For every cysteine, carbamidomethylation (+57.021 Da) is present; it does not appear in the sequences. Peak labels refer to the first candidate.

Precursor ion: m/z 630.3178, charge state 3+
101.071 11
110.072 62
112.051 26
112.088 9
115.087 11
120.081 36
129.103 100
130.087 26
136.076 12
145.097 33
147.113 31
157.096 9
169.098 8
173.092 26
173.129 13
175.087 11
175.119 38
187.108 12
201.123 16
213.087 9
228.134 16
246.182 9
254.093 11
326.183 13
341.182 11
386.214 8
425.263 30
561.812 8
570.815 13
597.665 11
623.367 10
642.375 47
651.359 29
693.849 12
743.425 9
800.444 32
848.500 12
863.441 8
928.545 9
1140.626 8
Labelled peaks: none made
Sequences that fit: none found

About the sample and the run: This sample is of Neurospora crassa origin. Sample details: strain: FGSC 2489; genotype: wild type; medium: Vogel's salts, pre-grown on 2% sucrose; treatment: D-xylose; dose: 2 mM; time: 2 minute; extract: IMAC phosphopeptide enrichment. What were the spectra measured on? Q Exactive.